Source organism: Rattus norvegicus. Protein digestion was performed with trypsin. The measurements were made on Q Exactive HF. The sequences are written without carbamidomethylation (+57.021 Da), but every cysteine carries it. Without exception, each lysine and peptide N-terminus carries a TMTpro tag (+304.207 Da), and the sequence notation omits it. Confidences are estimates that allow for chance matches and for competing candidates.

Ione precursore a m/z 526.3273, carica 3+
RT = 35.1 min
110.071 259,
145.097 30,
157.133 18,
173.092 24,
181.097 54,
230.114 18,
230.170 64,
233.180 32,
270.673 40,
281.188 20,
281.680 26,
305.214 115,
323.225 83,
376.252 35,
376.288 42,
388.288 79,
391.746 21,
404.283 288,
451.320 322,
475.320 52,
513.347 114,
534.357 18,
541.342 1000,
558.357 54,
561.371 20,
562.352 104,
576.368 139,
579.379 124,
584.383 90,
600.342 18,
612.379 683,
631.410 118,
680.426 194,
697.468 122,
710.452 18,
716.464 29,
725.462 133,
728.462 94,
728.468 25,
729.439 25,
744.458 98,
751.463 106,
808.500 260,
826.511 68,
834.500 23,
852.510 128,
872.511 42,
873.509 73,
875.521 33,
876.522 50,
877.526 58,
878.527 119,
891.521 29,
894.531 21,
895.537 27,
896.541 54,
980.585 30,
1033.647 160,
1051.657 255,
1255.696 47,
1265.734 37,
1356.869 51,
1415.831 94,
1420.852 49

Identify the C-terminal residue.
Lysine, i.e. K.

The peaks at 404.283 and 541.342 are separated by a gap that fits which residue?
The interval measures 137.059 and matches histidine (H), residue mass 137.059.

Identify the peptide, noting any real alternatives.
VHAITATQK
Estimated confidence: 0.99
Lower-ranked matches: none

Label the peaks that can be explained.
y1 +K 451.320, y2 +Q 579.379, y3 +T 680.426, y4 +A 751.463, y5 +T 852.510, b1 +V 404.283, b2 +H 541.342, b3 +A 612.379, b4 +I 725.462, b5 +T 826.511, y2-H2O 561.371, y2-NH3 562.352, y2-NH3²⁺ 281.680, y5-H2O 834.500, b5-H2O 808.500, b7-H2O 980.585, a1 376.288, a2 513.347, a3 584.383, a4 697.468, TA-CO internal 145.097, TA internal 173.092, TQ internal 230.114, immonium H 110.071, tag ion 305.214

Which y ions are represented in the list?
y1, y2, y3, y4 and y5.

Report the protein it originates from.
Glyceraldehyde-3-phosphate dehydrogenase (Gapdh, P04797), residues 176 to 184 (shared; other genes: 9).

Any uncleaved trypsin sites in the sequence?
No missed sites.

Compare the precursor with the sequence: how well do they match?
The theoretical m/z is 526.3271, which gives an error of +0.4 ppm.